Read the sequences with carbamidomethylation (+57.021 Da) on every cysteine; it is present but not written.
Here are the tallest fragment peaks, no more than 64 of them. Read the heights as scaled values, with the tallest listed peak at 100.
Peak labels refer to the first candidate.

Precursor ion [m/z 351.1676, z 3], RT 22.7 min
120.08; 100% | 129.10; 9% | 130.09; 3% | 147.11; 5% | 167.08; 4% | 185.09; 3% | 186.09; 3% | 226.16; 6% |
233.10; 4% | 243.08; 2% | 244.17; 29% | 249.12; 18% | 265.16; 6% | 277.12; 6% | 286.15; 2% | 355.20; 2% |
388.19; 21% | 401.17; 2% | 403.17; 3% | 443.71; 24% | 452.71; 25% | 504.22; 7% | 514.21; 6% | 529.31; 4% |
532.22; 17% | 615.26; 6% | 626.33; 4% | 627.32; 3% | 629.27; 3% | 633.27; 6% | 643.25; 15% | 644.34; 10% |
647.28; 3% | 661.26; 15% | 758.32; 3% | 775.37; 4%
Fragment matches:
* 147.11 = y1 +K
* 244.17 = y2 +P
* 529.31 = y4 +RE
* 265.16 = y4++
* 644.34 = y5 +D
* 388.19 = y6++ +M
* 452.71 = y7++ +E
* 277.12 = b2 +FE
* 129.10 = y1-H2O
* 130.09 = y1-NH3
* 226.16 = y2-H2O
* 355.20 = y3-H2O
* 626.33 = y5-H2O
* 627.32 = y5-NH3
* 443.71 = y7-H2O++
* 249.12 = a2
* 286.15 = internal RE
* 403.17 = internal MDR
* 532.22 = internal EMDR
* 120.08 = imm(F)
Sequence: FEMDREPK
Estimated probability: 0.99
Modifications: none; Chemical formula: C45H70N12O15S; Theoretical neutral mass: 1050.4804 Da; Error: +0.5 ppm; Explained intensity: 78%; Protein match: DnaJ homolog subfamily C member 14 (DNAJC14, Q6Y2X3); Position in protein: 547-554; Protein's organism: Homo sapiens; Observed mass: 1050.481 Da; Residues the ladder does not order: R5-E6

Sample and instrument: Taxon: Homo sapiens. The enzyme used for digestion was trypsin. The experiment used HCD for fragmentation.